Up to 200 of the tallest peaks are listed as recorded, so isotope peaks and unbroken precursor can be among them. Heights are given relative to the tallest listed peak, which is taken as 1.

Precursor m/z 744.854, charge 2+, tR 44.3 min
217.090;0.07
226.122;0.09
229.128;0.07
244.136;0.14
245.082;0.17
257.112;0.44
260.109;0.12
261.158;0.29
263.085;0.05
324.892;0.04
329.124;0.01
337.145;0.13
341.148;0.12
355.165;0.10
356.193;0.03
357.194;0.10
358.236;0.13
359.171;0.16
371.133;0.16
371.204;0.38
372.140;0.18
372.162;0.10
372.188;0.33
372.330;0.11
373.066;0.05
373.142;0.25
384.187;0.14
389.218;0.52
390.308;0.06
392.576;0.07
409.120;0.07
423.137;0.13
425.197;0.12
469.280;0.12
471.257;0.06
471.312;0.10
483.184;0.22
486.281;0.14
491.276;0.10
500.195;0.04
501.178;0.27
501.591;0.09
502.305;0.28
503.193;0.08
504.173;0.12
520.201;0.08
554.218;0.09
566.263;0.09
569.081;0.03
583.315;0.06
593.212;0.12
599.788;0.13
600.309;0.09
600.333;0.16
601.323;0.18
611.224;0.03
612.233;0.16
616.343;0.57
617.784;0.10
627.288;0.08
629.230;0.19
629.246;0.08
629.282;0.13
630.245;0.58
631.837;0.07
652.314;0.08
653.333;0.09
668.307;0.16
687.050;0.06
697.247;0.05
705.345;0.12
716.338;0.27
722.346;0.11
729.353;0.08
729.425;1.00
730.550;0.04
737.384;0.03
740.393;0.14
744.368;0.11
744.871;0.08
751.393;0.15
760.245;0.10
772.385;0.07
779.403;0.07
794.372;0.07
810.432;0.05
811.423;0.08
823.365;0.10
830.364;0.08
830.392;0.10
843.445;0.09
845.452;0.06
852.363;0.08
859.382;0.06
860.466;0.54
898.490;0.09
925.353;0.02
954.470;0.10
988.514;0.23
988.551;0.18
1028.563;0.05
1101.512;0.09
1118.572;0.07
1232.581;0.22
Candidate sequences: {"(+27.99)-EVDEQMLNIQNK": "fairly confident"}
Molecular formula: C61H101N17O24S | Intensity explained: 39% | Bond coverage: 9 of 11 | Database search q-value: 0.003 | Observed mass: 1487.693 Da | Order taken from the database: E1-V2, N11-K12
Peak annotations: b2 257.11, y2 261.16, NIQ internal 356.19, y3-H2O 371.20, b3 372.14, y3-NH3 372.19, y3 389.22, LNIQ internal 469.28, b4 501.18, y4 502.31, DEQM internal 504.17, b5-H2O 611.22, y5 616.34, b5 629.25, y6 729.43, y7-NH3 843.45, y7 860.47, y8 988.51, y10 1232.58

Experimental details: Proteins were cut into peptides with trypsin. Data were collected on timsTOF Pro.